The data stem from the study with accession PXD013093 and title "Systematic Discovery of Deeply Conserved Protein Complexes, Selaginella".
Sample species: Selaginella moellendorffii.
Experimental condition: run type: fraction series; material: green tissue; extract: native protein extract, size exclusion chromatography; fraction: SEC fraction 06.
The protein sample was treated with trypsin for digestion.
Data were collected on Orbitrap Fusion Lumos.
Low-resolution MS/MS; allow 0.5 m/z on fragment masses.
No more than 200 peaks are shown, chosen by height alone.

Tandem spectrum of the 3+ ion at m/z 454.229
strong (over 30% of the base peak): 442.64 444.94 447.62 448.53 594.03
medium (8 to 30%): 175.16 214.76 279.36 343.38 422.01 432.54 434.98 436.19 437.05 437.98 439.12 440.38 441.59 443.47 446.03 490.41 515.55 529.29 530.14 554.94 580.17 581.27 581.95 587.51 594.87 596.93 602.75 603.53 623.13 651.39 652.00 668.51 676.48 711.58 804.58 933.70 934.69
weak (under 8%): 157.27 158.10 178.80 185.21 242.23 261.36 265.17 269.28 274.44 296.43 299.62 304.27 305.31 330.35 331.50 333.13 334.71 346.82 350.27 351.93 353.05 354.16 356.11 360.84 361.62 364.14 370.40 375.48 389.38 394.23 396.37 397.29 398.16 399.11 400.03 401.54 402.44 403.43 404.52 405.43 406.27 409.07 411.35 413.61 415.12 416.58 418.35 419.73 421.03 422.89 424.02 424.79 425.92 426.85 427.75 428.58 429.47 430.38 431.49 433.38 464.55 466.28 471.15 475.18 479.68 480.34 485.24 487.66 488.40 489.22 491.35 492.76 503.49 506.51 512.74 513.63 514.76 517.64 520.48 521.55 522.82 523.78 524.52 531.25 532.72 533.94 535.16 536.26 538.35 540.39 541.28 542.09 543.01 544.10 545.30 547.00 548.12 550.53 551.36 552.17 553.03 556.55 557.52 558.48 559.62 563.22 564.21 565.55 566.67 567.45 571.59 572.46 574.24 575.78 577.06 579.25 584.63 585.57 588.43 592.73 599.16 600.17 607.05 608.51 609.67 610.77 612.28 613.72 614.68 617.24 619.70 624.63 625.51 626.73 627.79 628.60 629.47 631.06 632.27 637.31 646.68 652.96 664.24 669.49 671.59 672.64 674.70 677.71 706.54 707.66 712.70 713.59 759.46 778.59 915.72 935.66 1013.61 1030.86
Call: RRDEQWSVER (prob. 99%)
Molecular formula: C56H89N21O19 | Calculated monoisotopic mass: 1359.6644 Da | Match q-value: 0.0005 | Stretches of unproven order: R2-D3, S7-V8
Fragment annotation: y1 (175.16), b3++ (214.76), b4++ (279.36), y2 (304.27), b5++ (343.38), b6++ (436.19), precursor-H2O+++ (448.53), y4 (490.41), y4 M+1 (491.35), b9++ (594.03), y9++ (602.75), y5 (676.48), y6 (804.58), y7 (933.70), y7 M+1 (934.69)